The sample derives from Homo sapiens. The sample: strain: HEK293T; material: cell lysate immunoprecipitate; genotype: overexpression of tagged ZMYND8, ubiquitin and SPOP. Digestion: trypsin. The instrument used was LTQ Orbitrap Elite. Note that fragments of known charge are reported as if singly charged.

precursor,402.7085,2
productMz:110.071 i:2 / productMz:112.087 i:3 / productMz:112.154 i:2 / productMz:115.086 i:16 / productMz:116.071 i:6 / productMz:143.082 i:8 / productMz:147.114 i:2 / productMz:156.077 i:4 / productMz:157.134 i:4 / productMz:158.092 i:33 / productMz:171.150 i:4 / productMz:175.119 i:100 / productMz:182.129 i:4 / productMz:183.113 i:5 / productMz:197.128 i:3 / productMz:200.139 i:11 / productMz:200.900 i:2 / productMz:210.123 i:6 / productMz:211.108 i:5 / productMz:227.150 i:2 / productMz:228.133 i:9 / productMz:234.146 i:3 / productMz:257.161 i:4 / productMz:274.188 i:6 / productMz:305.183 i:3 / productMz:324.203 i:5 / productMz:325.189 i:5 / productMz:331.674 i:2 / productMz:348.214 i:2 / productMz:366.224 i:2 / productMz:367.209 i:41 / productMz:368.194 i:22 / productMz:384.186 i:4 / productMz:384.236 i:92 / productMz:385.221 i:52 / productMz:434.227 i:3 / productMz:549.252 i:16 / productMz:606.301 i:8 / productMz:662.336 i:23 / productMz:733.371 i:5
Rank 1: AAIDEASK, probability 99%
Modifications: none
Elemental formula: C33H57N9O14
Intensity explained: 15%
Backbone bonds with an ion: 7 of 7
Source protein: Apolipoprotein A-I (APOA1, P15497)
Taxon: Bos taurus
Assignments:
662.336: y6
115.086: a2
549.252: y5
143.082: b2
733.371: y7
434.227: y4
305.183: y3
234.146: y2
147.114: y1
331.674: y6^2